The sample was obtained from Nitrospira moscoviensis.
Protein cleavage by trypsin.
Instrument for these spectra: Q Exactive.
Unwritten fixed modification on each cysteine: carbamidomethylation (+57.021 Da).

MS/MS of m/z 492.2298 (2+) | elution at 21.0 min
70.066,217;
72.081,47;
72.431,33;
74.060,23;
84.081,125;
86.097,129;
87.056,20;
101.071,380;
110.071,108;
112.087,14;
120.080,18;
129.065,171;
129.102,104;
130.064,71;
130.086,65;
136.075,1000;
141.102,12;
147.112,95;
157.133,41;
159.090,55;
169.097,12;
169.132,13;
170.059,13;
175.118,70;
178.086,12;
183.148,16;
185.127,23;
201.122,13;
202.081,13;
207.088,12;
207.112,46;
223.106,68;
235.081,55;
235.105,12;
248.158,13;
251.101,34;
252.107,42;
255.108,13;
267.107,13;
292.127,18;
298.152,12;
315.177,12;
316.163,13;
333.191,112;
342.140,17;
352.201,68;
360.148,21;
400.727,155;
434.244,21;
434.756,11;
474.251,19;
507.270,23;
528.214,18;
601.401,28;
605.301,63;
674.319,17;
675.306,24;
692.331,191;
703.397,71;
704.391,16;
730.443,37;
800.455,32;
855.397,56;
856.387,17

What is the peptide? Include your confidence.
GAYSNGTWK, probability 99%

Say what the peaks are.
imm(T)	74.060
imm(K-17)	84.081
imm(N)	87.056
a2	101.071
b2	129.065
y1-18	129.102
y1-17	130.086
imm(Y)	136.075
y1	147.112
imm(W)	159.090
internal-SN	202.081
internal-AY-28	207.112
internal-YS-28	223.106
internal-AY	235.105
internal-YS	251.101
b3	292.127
y2-17	316.163
y2	333.191
internal-SNGT	360.148
y5	605.301
y6-18	674.319
y6-17	675.306
y6	692.331
y7	855.397

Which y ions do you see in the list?
y1, y2, y5, y6 and y7.